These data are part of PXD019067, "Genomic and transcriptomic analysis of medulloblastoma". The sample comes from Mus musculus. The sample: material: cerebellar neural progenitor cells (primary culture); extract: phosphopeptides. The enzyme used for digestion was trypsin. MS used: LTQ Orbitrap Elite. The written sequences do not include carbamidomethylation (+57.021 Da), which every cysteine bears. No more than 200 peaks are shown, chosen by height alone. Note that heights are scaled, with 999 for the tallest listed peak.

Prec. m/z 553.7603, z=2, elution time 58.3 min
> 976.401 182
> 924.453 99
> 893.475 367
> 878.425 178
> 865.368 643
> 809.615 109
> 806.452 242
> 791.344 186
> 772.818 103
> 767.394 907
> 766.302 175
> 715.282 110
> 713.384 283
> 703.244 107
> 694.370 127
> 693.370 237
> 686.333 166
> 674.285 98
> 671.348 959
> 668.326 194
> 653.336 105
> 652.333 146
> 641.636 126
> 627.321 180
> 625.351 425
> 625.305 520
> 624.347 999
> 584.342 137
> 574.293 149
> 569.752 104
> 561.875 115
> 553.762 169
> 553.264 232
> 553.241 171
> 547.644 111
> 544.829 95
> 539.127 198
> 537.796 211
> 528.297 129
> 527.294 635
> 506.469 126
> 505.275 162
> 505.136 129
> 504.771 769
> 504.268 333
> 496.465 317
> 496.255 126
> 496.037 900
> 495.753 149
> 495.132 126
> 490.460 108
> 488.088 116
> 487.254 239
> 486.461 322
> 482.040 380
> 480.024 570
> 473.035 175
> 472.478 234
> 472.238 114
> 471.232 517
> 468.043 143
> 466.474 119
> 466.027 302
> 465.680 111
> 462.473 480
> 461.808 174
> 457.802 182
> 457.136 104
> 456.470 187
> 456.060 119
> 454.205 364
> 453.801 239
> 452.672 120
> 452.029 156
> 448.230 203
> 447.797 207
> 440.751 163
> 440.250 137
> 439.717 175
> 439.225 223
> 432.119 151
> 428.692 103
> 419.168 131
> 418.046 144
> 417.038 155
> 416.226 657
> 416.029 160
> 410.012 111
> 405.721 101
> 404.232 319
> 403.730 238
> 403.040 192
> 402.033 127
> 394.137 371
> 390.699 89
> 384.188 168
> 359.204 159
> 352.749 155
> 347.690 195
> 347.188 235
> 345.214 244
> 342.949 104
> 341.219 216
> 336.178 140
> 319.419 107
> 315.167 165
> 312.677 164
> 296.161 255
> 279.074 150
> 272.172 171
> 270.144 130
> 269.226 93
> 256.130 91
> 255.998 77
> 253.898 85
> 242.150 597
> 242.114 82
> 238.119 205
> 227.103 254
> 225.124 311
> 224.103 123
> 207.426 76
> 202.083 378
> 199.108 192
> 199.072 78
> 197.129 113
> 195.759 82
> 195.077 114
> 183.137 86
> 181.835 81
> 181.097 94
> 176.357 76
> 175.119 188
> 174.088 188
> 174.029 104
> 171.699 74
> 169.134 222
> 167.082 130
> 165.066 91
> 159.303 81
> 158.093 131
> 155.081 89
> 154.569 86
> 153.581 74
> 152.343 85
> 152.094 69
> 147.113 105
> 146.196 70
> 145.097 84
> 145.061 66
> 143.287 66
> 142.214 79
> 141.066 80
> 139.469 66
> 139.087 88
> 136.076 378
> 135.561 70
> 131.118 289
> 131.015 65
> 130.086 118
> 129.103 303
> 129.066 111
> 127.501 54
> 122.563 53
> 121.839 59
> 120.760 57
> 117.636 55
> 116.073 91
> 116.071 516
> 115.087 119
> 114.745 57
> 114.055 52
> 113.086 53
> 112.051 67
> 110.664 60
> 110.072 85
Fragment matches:
| m/z | ion |
|---|---|
| 116.071 | y1 |
| 394.137 | y3 |
| 766.302 | y6 |
| 865.368 | y7 |
| 242.150 | b2 |
| 341.219 | b3 |
| 584.342 | b5 |
| 713.384 | b6 |
| 405.721 | b7^2+ |
| 199.108 | y2-98 |
| 279.074 | y2-18 |
| 296.161 | y3-98 |
| 668.326 | y6-98 |
| 767.394 | y7-98 |
| 976.401 | y8-17 |
| 448.230 | y8-98^2+ |
| 225.124 | b2-17 |
| 893.475 | b8-98 |
| 504.771 | parent-98^2+ |
| 553.762 | parent^2+ |
| 472.238 | int. VKDE |
| 505.275 | parent-98^2+ isotope |
Top candidate: IQVKDEPT(+79.97)P
Conf.: 99%
Chemical formula: C45H76N11O19P
Calculated mass: 1105.5057 Da
Precursor mass error: +0.4 ppm
Intensity explained: 20%
Cleavages seen: 6 of 8
Source protein: Dehydrogenase/reductase SDR family member 13 (Dhrs13, Q5SS80)
Species: Mus musculus
Order not shown by the fragments: I1-Q2, K4-D5